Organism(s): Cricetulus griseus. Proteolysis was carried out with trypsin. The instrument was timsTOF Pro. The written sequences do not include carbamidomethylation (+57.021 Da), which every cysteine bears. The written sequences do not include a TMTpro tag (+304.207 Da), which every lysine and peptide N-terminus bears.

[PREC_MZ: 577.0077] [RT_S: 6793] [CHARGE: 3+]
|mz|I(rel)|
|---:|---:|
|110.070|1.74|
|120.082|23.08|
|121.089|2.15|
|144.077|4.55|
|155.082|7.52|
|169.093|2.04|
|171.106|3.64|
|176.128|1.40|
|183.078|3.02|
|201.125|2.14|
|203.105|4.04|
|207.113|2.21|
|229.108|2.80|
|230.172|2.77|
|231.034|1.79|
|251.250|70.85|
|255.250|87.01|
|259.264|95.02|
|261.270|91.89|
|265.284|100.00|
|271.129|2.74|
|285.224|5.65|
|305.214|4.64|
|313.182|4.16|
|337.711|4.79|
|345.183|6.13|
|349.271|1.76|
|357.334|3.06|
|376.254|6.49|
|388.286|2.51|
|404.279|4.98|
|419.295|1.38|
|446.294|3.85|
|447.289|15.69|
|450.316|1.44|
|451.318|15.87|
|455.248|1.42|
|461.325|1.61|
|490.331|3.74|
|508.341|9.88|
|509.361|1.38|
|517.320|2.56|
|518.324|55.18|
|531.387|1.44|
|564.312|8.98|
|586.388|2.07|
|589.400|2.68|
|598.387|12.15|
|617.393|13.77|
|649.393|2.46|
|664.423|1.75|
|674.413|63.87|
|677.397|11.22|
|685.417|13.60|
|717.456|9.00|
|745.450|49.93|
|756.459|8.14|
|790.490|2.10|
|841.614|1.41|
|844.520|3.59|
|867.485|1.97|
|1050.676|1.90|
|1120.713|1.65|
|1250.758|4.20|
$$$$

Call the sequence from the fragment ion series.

Precursor neutral mass is 1728.001 Da (m/z 577.0077, charge state 3+).

Starting from water plus a proton (19.018), the y series reads from the C-terminus:
y1 451.318: +432.300 = K(+304.21)
y2 598.387: +147.069 = F
y3 685.417: +87.030 = S
y4 756.459: +71.042 = A
Remaining mass between the last y ion and MH+: 972.55 = a gap (residues unknown)

b series, read from the N-terminus, starting from a proton (1.007):
b1 376.254: +375.247 = A with the terminal +304.21
b2 447.289: +71.035 = A
b3 518.324: +71.035 = A
b4 617.393: +99.069 = V
b5 674.413: +57.020 = G
b6 745.450: +71.037 = A
b7 844.520: +99.070 = V

Joining the ladders at b 844.520 and y 756.459: 129.04 = E

The matched peptide is AAAVGAVEASFK, calculated mass 1728.007 Da.

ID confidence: confident
Fragment annotation:
b5	674.413
b3	518.324
b6	745.450
imm(F)	120.082
y1	451.318
b2	447.289
b4	617.393
y3	685.417
y2	598.387
a6	717.456
y4	756.459
b1	376.254
whole tag	305.214
a3	490.331
b7	844.520
a4	589.400
y5-H2O	867.485
a2	419.295